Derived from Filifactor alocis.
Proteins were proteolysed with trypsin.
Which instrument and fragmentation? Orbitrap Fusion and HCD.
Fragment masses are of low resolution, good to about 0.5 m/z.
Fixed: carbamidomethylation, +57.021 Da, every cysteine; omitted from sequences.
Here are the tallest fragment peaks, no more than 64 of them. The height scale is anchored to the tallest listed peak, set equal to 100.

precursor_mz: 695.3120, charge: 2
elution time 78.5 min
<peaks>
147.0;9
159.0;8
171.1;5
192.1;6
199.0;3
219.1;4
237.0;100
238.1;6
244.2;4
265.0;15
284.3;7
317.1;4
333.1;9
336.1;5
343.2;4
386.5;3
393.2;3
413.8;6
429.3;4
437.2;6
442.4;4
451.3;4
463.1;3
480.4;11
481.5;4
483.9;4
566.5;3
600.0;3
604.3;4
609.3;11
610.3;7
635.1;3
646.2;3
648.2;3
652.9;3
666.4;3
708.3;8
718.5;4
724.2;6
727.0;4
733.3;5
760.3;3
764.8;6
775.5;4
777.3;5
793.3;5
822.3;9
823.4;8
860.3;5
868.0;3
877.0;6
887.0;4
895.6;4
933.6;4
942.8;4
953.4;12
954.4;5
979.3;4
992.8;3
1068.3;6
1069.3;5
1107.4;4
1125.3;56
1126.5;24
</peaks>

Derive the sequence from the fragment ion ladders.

Precursor neutral mass is 1388.609 Da (m/z 695.3120, charge state 2+).

y ions: C-terminus first, starting mass water plus a proton (19.018):
y1 147.0: +128.0 = K/Q
y2 333.1: +186.1 = W
y3 480.4: +147.3 = F
y4 609.3: +128.9 = E
y5 708.3: +99.0 = V
y6 822.3: +114.0 = N
y7 953.4: +131.1 = M
y9 1125.3: +171.9 = a gap (could be A + T, or D + G, in either order)
Taking the last y ion from MH+ leaves 264.3 = a gap (could be T + Y, in either order)

Start at 1.007 (a proton) and follow the b series from the N-terminus:
b2 265.0: +264.0 = a gap (could be T + Y, in either order)
b4 437.2: +172.2 = a gap (could be A + T, or D + G, in either order)

So far the sequence reads (264.0 Da)(172.2 Da)MNVEFW(K/Q), with masses in place of the unread parts.

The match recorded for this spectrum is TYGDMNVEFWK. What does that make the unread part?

TY weighs 264.111, for the gap of 264.0.
GD weighs 172.048, for the gap of 172.2.
Calculated mass 1388.607 Da; observed 1388.609 Da.

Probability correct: 99%
Peak identities: [(237.0, "a2"), (1125.3, "y9"), (1126.5, "y9 M+1"), (265.0, "b2"), (953.4, "y7"), (480.4, "y3"), (609.3, "y4"), (333.1, "y2"), (147.0, "y1"), (822.3, "y6"), (708.3, "y5"), (159.0, "W immonium"), (437.2, "b4"), (954.4, "y7 M+1"), (1107.4, "y9-18"), (481.5, "y3 M+1"), (463.1, "y3-17")]